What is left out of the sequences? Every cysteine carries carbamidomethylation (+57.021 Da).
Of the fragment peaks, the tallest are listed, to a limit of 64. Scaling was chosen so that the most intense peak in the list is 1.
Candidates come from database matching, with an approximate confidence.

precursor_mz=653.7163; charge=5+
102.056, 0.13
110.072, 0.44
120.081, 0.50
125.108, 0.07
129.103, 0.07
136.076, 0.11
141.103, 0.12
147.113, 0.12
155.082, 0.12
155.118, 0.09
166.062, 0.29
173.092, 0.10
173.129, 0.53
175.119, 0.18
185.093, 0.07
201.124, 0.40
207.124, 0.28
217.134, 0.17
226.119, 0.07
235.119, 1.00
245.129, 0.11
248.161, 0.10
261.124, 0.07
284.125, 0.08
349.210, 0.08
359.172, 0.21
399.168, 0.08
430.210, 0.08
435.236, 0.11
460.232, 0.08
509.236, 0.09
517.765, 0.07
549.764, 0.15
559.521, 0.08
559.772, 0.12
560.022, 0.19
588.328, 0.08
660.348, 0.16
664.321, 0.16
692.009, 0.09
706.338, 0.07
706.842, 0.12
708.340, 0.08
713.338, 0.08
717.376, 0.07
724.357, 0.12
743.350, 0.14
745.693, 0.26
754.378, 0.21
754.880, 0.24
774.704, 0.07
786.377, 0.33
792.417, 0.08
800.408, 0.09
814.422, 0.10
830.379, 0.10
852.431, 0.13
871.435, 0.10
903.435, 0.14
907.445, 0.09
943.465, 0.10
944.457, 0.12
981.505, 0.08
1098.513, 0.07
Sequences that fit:
- LSPHPAGPGESPFNAPHPYVNPHM(+15.99)EHYLR, probability 99%
Molecular formula: C148H210N42O41S; Error: +2.8 ppm; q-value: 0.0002; Species: Homo sapiens; Order not fixed by the main ion series: L1-S2, P3-H4, P5-G7, P8-G9, N14-A15, P16-H17, P18-N21, P22-M24, H26-L28
Peak assignments: 102.056 is immonium E; 110.072 is immonium H; 120.081 is immonium F; 136.076 is immonium Y; 155.082 is int GP; 173.129 is a2; 175.119 is y1; 185.093 is int SP; 201.124 is b2; 207.124 is int PH-CO; 217.134 is int PF-CO; 226.119 is int PAG; 235.119 is int PH; 245.129 is int PF; 261.124 is int PY; 284.125 is int PGE; 359.172 is int PFN; 430.210 is int PFNA; 435.236 is b4; 460.232 is int PHPAG; 509.236 is int PAGPGE; 517.765 is y8-CH4SO++; 549.764 is y8++; 588.328 is y4; 660.348 is b7; 664.321 is y16+++; 713.338 is y17+++; 717.376 is y5; 745.693 is y18+++; 754.378 is y12-CH4SO++; 754.880 is y12-CH4SO++ isotope; 774.704 is y19+++; 786.377 is y12++; 800.408 is y6-CH4SO; 814.422 is b9; 871.435 is y14-CH4SO++; 903.435 is y14++; 943.465 is b10; 1098.513 is y8

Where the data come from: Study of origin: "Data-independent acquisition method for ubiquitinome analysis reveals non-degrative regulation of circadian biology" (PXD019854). Taxonomy: Homo sapiens. Recorded for this sample: strain: U2OS; material: cells; treatment: MG132 (proteasome inhibitor); dose: 10 µM; time: 4 h; medium: DMEM with 10% fetal bovine serum; extract: diGly (K-ε-GG) antibody enrichment; fraction: pool P1. Cleaved with trypsin. MS/MS on Q Exactive, fragmentation by HCD.